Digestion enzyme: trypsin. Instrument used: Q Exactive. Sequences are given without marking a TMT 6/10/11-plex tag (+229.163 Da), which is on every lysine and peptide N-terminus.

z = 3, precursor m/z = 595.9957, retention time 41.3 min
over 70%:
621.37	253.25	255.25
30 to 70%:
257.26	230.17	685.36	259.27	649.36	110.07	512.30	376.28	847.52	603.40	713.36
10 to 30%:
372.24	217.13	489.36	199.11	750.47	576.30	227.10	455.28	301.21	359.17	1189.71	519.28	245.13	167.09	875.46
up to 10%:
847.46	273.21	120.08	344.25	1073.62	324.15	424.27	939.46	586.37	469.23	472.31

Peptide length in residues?
12 residues in total.

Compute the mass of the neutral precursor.
1784.965 Da, obtained as 3 × (m/z − 1.00728).

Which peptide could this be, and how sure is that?
AAM[Oxidation]GHPEPFNLK
Posterior probability: 0.99

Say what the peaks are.
imm(H) (110.07), imm(F) (120.08), tag ion (230.17), a1+ (273.21), b1+ (301.21), int(PEP) (324.15), a2+ (344.25), int(PFN) (359.17), b2+ (372.24), y1+ (376.28), y5++ (424.27), b3-CH4SO+ (455.28), y2+ (489.36), b4-CH4SO+ (512.30), b3+ (519.28), b4+ (576.30), y3-NH3+ (586.37), y3+ (603.40), b5-CH4SO+ (649.36), a5+ (685.36), b5+ (713.36), y4+ (750.47), y5+ (847.52), b7-CH4SO+ (875.46), b7+ (939.46), y7+ (1073.62)

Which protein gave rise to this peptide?
Aspartate-semialdehyde dehydrogenase-like protein (KIW84_032772, A0A9D4XWN3, Pisum sativum), residues 361 to 372.

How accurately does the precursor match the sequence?
The theoretical m/z is 595.9956, which gives an error of +0.2 ppm.

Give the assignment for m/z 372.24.
m/z 372.24 corresponds to b2+, i.e. the first 2 residues (AA), charge 1+.

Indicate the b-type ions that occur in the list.
b1, b2, b3, b4, b5 and b7.